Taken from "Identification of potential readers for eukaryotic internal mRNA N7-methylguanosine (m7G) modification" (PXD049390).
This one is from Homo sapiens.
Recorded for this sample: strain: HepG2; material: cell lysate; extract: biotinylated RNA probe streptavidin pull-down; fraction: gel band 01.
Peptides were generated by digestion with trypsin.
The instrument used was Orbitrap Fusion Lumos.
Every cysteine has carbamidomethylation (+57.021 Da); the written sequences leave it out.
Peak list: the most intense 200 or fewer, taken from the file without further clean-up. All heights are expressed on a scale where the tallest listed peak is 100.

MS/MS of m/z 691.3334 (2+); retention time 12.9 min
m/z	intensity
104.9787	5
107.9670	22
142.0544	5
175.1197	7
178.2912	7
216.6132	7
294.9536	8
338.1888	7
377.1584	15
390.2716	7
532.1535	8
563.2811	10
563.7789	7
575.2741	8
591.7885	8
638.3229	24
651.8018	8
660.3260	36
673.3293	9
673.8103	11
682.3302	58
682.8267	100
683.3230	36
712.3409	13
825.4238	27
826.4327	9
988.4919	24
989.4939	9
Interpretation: QAGHYLHEEAAR, probability 99%
Modifications: none; Precursor mass error: -0.9 ppm; Matched intensity: 65%; Cleavages seen: 6 of 11; Protein: Calcineurin-binding protein cabin-1 (CABIN1, Q9Y6J0); Residues: 1232-1243; Order not fixed by the main ion series: Q1-A2, H7-A11
Peak annotations: 175.1197 -> y1, 712.3409 -> y6, 825.4238 -> y7, 988.4919 -> y8, 563.2811 -> y9++, 591.7885 -> y10++, 377.1584 -> b4-NH3, 682.3302 -> prec-H2O++, 682.8267 -> prec-NH3++, 563.7789 -> y9++ 13C, 683.3230 -> prec-NH3++ 13C, 826.4327 -> y7 13C, 989.4939 -> y8 13C